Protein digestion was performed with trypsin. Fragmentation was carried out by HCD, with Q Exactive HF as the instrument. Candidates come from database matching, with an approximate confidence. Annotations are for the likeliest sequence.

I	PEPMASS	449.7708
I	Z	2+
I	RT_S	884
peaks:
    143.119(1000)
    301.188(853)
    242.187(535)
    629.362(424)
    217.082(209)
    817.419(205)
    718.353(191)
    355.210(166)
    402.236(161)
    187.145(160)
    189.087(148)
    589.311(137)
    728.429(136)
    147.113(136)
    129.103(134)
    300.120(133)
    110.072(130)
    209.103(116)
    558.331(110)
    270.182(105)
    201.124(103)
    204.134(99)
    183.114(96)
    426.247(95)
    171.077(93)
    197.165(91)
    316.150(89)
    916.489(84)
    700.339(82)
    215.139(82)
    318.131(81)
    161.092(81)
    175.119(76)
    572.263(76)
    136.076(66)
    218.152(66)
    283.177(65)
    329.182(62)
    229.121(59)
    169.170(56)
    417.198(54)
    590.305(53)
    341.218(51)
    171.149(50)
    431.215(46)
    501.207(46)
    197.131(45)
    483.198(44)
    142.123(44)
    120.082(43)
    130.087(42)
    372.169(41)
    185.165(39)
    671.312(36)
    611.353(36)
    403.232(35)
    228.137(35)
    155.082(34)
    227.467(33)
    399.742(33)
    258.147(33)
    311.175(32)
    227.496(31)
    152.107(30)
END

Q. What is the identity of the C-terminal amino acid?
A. It is lysine (K).

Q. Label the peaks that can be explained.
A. 129.10: y1-H2O | 130.09: y1-NH3 | 143.12: a1 | 147.11: y1 | 155.08: internal-PG | 183.11: internal-VT-H2O | 201.12: internal-VT | 204.13: y2 | 228.14: internal-VAG | 242.19: a2 | 258.15: internal-GVT | 270.18: b2 | 283.18: y3-H2O | 301.19: y3 | 329.18: internal-AGVT | 341.22: b3 | 402.24: y4 | 558.33: y6 | 611.35: y7-H2O | 629.36: y7 | 728.43: y8

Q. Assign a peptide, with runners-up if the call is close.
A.
* (cam)-IVAGVTPGK (confidence 85%)
* none of these (confidence 15%)

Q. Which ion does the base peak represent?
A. The ion at m/z 143.119 is a1, corresponding to the first residue (I), charge 1+, minus CO.